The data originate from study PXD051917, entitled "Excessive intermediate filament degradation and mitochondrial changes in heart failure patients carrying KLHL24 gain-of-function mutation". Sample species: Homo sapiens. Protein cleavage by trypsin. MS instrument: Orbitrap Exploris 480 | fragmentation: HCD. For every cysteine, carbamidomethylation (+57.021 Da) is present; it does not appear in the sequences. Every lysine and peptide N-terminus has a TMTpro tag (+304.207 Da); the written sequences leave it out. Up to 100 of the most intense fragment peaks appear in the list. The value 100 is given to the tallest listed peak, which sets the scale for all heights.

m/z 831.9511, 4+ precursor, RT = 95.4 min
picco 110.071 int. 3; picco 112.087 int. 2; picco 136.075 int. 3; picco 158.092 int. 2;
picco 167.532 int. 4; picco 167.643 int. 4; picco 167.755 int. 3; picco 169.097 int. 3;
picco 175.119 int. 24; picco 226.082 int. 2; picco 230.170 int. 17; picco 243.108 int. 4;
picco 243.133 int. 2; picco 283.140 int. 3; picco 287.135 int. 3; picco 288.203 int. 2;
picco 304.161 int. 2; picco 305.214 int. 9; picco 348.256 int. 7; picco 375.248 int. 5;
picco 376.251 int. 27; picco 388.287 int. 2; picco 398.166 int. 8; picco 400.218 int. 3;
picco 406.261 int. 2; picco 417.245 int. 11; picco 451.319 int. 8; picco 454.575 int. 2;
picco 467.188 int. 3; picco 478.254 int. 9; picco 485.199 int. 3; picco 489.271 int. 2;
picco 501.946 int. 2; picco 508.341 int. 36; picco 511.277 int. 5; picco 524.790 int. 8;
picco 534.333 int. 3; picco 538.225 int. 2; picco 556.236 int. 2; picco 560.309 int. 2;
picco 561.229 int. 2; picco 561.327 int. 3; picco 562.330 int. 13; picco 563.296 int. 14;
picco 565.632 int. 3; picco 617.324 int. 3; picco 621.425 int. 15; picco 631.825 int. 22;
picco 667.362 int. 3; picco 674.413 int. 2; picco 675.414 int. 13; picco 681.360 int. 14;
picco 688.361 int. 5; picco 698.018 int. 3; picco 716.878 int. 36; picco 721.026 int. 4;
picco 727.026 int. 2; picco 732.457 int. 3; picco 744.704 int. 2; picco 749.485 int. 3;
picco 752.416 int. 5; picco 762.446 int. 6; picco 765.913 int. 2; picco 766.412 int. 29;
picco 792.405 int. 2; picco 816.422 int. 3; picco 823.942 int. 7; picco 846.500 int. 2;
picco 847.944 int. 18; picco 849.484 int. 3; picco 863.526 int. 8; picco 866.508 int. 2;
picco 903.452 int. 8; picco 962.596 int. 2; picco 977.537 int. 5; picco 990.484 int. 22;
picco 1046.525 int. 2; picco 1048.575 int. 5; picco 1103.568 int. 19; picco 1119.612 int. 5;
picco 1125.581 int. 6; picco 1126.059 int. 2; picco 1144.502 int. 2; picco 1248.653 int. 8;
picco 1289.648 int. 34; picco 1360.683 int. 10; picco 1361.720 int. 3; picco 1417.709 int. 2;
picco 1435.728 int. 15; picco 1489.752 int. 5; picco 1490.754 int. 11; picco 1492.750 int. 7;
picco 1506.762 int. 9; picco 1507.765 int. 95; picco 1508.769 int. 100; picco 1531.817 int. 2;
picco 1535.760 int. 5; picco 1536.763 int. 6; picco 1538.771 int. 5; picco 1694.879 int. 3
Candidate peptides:
- IRYESGDHVAVYPANDSALVNQLGK | 99%
Mods: only the fixed ones
Molecular formula: C135[13C]14H236N36[15N]4O45
Theoretical neutral mass: 3323.7759 Da
Precursor error: -0.2 ppm
Backbone bonds with an ion: 15 of 24
Protein: NADPH--cytochrome P450 reductase (POR, P16435)
Residues: 312-336
Taxon: Homo sapiens
Precursor neutral mass: 3323.775 Da
Order taken from the database: I1-E4, S5-D7, P13-D16, A18-L19
Annotated peaks:
| m/z | ion |
|---|---|
| 110.071 | Imm-H |
| 112.087 | Imm-R-NH3 |
| 136.075 | Imm-Y |
| 283.140 | internal PAN |
| 305.214 | whole tag |
| 375.248 | y4++ |
| 398.166 | internal PAND |
| 451.319 | y1 |
| 454.575 | b9+++ |
| 478.254 | b10+++ |
| 485.199 | internal PANDS |
| 508.341 | y2 |
| 511.277 | b11+++ |
| 556.236 | internal PANDSA |
| 563.296 | b7++ |
| 565.632 | b12+++ |
| 621.425 | y3 |
| 631.825 | b8++ |
| 681.360 | b9++ |
| 698.018 | b16+++ |
| 716.878 | b10++ |
| 727.026 | b17+++ |
| 732.457 | y4-NH3 |
| 749.485 | y4 |
| 766.412 | b11++ |
| 846.500 | y5-NH3 |
| 847.944 | b12++ |
| 849.484 | b4-NH3 |
| 863.526 | y5 |
| 866.508 | b4 |
| 962.596 | y6 |
| 1046.525 | b16++ |
| 1125.581 | b7 |
| 1361.720 | b9 |
| 1531.817 | b11 |
| 1694.879 | b12 |